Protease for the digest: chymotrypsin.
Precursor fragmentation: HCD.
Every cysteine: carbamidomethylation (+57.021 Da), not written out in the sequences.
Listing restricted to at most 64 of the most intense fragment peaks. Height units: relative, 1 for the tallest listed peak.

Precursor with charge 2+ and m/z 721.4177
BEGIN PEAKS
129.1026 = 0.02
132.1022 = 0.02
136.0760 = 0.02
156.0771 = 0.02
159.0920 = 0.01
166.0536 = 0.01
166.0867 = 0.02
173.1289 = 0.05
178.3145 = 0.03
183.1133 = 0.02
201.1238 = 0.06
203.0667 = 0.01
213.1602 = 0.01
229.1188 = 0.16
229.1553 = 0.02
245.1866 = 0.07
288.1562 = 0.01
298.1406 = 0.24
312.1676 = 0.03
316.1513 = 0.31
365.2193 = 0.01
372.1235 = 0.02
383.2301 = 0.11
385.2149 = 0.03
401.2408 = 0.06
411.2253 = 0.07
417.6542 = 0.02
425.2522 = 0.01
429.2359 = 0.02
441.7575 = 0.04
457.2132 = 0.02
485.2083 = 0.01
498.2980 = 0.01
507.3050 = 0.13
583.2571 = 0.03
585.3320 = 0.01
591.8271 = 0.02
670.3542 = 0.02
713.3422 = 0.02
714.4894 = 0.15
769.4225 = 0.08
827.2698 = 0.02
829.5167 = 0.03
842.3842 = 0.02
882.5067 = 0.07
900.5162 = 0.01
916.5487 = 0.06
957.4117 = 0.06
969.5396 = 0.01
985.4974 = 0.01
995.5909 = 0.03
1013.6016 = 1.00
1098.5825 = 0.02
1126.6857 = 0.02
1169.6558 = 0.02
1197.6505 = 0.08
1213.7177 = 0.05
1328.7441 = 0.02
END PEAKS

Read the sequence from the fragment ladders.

The 2+ precursor ion, m/z 721.4177, has neutral mass 1440.821 Da.

The y ions, taken from the C-terminus, build up from water plus a proton (19.018):
y1 132.1022: +113.0844 = L/I
y2 245.1866: +113.0844 = L/I
y 714.4894: +469.3028 = a gap that this step does not resolve
y 829.5167: +115.0273 = D
y 916.5487: +87.0320 = S
y 1013.6016: +97.0529 = P
y 1126.6857: +113.0841 = L/I
y 1213.7177: +87.0320 = S
y 1328.7441: +115.0264 = D
Step from the last y ion to MH+: 113.08 = L/I

Reading the b ions from the N-terminus, with a proton (1.007) as the start:
b2 229.1188: +228.1115 = perhaps D + L/I, or E + V, or M + P (order unknown)
b3 316.1513: +87.0325 = S
b4 429.2359: +113.0846 = L/I
b 985.4974: +556.2615 = a gap that this step does not resolve
b 1098.5825: +113.0851 = L/I
b 1197.6505: +99.0680 = V
From: last b ion; to: whole peptide (MH+ - H2O); difference: 226.17 = perhaps L/I + L/I

Given the precursor mass, the b ion at 985.4974 and the y ion at 714.4894 break bonds that are 257.15 apart: perhaps E + K, or R + T (order unknown)

Partial sequence: LDSLPSD<gap 257.15>LVLL. L = Leu or Ile.

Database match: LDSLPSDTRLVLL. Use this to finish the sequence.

TR weighs 257.149, for the gap of 257.15.
Its calculated mass is 1440.819 Da, and the precursor gives 1440.821.

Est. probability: 99%
Ions assigned: {"y9": 1013.6016, "b3": 316.1513, "b3-H2O": 298.1406, "b2": 229.1188, "y6": 714.4894, "y9(2+)": 507.3050, "b11": 1197.6505, "b4-H2O": 411.2253, "y2": 245.1866, "a4": 401.2408, "a2": 201.1238, "y8": 916.5487, "y11": 1213.7177, "y9-H2O": 995.5909, "y7": 829.5167, "a11": 1169.6558, "b4": 429.2359, "b10": 1098.5825, "y10": 1126.6857, "y12": 1328.7441, "int PSDTRL": 670.3542, "y1": 132.1022, "int LV": 213.1602, "y9-H2O(2+)": 498.2980, "a3": 288.1562, "b9": 985.4974, "int DS": 203.0667}